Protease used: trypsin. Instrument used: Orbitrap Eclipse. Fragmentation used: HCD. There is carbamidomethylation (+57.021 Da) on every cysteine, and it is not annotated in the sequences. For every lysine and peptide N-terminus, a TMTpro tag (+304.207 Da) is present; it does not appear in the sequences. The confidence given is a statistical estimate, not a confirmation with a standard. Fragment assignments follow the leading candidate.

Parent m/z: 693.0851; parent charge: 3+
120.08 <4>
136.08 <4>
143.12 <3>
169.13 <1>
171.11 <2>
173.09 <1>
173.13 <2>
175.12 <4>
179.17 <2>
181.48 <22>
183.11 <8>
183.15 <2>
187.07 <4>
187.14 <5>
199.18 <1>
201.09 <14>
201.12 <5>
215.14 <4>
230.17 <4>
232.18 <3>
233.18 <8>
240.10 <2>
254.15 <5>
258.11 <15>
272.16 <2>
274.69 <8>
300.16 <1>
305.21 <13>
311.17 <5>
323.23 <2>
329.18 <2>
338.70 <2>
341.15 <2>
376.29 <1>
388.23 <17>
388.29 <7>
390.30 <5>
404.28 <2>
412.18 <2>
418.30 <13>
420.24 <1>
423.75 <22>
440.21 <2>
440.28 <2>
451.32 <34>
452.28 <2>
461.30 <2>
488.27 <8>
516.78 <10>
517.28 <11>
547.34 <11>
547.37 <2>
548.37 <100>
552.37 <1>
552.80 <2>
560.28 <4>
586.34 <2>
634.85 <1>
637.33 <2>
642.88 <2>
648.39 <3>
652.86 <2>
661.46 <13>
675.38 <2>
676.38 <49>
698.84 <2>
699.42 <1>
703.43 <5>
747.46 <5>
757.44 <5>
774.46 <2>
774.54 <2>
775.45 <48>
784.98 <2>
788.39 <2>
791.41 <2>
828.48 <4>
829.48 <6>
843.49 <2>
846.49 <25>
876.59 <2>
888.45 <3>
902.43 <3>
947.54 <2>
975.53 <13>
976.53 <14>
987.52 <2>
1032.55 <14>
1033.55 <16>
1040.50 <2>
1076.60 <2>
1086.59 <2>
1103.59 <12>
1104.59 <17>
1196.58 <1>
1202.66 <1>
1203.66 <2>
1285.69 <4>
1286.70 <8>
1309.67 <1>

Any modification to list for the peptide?
No, nothing to report.

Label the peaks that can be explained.
y1 +K = 451.32, y2 +P = 548.37, y2²⁺ = 274.69, y3 +L = 661.46, y4 +I = 774.54, b1 +L = 418.30, b2 +E = 547.34, b3 +E = 676.38, b4 +V = 775.45, b5 +A = 846.49, b6 +E = 975.53, b7 +G = 1032.55, b8 +A = 1103.59, b9 +V = 1202.66, b4-H2O = 757.44, b5-H2O = 828.48, b10-H2O = 1285.69, a1 = 390.30, a3 = 648.39, a4 = 747.46, a6 = 947.54, VA-CO internal = 143.12, VA internal = 171.11, AE-CO internal = 173.09, VT-CO internal = 173.13, VT-H2O internal = 183.11, EG internal = 187.07, TI-CO internal = 187.14, AE internal = 201.09, VT internal = 201.12, TI internal = 215.14, AEG-H2O internal = 240.10, AVT-H2O internal = 254.15, AEG internal = 258.11, AVT internal = 272.16, EVA internal = 300.16, GAVT internal = 329.18, intact tag = 305.21, b6 M+1 = 976.53, b7 M+1 = 1033.55

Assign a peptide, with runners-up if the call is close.
LEEVAEGAVTILPK
Probability: 99%
Competing matches: nothing close

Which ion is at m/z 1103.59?
m/z 1103.59 is labelled b8, which refers to the first 8 residues (LEEVAEGA), charge 1+.